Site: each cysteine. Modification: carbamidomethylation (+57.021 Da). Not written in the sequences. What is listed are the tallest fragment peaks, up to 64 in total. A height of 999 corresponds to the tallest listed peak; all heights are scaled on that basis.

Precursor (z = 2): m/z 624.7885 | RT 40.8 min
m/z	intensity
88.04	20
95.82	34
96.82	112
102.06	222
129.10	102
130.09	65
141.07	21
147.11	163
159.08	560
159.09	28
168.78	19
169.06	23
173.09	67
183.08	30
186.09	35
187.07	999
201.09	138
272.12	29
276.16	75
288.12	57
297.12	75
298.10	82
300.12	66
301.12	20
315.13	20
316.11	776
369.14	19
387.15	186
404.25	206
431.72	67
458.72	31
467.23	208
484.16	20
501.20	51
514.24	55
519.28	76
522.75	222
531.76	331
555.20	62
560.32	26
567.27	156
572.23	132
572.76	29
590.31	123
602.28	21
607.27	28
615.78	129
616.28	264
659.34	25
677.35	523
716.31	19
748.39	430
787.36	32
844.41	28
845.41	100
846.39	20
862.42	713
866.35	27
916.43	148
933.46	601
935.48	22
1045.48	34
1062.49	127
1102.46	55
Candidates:
#1 DAEANASADKEK (confident)
PTMs: none; Formula: C49H81N15O23; Error: -0.4 ppm; Matched intensity: 91%; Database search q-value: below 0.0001; Residues the ladder does not order: none
Peak labels:
  88.04 a1
  102.06 imm E
  129.10 y1-18
  130.09 y1-17
  147.11 y1
  159.08 a2
  169.06 b2-18
  173.09 int(AE-28)
  183.08 int(AE-18)
  186.09 int(AN)
  187.07 b2
  201.09 int(AE)
  272.12 int(AEA)
  276.16 y2
  288.12 a3
  298.10 b3-18
  316.11 b3
  369.14 b4-18
  387.15 b4
  404.25 y3
  431.72 y8^2+
  458.72 y9-17^2+
  467.23 y9^2+
  484.16 b5-17
  501.20 b5
  519.28 y4
  522.75 y10-18^2+
  531.76 y10^2+
  555.20 b6-17
  567.27 y11^2+
  572.23 b6
  590.31 y5
  615.78 precursor-18^2+
  616.28 precursor-17^2+
  659.34 y6-18
  677.35 y6
  748.39 y7
  844.41 y8-18
  845.41 y8-17
  862.42 y8
  916.43 y9-17
  933.46 y9
  1045.48 y10-17
  1102.46 b11

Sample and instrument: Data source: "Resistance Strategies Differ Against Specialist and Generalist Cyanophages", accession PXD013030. Conditions of this sample: organism: Synechococcus; treatment: cyanophage infection. Digestion enzyme: trypsin. The fragmentation method was HCD, and the measurements were made on Q Exactive.